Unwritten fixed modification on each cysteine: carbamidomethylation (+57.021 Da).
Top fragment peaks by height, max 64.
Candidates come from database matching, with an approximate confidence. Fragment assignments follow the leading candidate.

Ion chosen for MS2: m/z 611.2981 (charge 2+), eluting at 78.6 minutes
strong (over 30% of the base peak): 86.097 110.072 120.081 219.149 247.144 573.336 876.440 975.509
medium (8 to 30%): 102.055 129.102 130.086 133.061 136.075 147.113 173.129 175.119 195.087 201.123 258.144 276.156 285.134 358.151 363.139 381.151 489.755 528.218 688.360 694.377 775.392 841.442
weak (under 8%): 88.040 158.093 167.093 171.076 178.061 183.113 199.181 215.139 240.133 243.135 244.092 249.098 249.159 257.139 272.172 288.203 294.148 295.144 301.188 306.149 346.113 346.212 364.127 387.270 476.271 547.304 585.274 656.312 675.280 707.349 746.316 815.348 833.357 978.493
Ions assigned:
120.08 → imm(F)
110.07 → imm(H)
86.10 → imm(L/I)
129.10 → y1-H2O
147.11 → y1
130.09 → y1-NH3
381.15 → b3
258.14 → y2-H2O
841.44 → y7
694.38 → y6
276.16 → y2
102.06 → imm(E)
528.22 → b4
489.76 → y8^2
363.14 → b3-H2O
815.35 → b7-H2O
88.04 → a1
978.49 → y8
547.30 → y5
476.27 → y4
675.28 → b5
364.13 → b3-NH3
833.36 → b7
746.32 → b6
244.09 → b2
ID: DQHFFASIEK
Estimated confidence: near certain, 99%
Chemical formula: C56H80N14O17
Calculated monoisotopic mass: 1220.5826 Da
Bonds covered: 8 of 9
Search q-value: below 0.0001
From protein: NAD-dependent epimerase/dehydratase domain-containing protein (LOC100799721, I1NBQ4)
Residues: 362-371
Residues the ladder does not order: D1-Q2

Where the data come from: The specimen is from Glycine max. The proteins underwent trypsin digestion. Acquisition was done on Q Exactive HF.